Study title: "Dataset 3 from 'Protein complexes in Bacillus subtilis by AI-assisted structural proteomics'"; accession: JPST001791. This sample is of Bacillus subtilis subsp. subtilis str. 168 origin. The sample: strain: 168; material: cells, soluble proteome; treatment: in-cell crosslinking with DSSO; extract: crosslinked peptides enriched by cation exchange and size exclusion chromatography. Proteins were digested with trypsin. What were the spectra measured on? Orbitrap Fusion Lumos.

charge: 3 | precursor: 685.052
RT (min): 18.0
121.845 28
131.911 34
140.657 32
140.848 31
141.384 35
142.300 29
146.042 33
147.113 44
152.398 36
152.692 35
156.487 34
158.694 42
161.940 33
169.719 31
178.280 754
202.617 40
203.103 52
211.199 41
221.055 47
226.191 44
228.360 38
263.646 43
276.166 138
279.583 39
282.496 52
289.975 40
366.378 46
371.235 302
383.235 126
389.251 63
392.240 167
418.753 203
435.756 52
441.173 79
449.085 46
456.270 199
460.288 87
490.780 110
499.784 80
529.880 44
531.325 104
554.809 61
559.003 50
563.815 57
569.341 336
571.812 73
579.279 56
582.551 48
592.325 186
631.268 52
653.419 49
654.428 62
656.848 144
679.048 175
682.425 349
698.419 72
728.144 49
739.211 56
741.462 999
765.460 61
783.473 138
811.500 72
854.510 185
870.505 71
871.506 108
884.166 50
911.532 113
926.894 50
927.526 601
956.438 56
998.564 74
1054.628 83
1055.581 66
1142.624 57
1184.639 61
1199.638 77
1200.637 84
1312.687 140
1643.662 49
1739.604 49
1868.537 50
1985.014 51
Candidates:
#1 REVAIITAGSQGEPLAALTR: 99%
Monoisotopic mass: 2052.1328 Da
Share of listed intensity explained: 66%
Bond coverage: 13 of 19
Protein match: Ribonuclease J2 (rnjB, O31760)
Protein positions: 292-311
Ion assignments:
741.462  y7
927.526  y9
682.425  b6
569.341  b5
371.235  y7^2
418.753  b8-H2O^2
456.270  b9^2
592.325  b12^2
854.510  b8
679.048  p-H2O^3
392.240  b7^2
656.848  b13^2
1312.687  b13
276.166  y2
783.473  b7
383.235  b7-H2O^2
911.532  b9
490.780  b10-H2O^2
531.325  y5
460.288  y4
1200.637  y12 M+1
499.784  b10^2
1199.638  y12
998.564  b10
571.812  y11^2
870.505  y8
1055.581  y10
389.251  y3
654.428  a6
765.460  b7-H2O
554.809  b11-H2O^2
563.815  b11^2
1142.624  y11
435.756  y8^2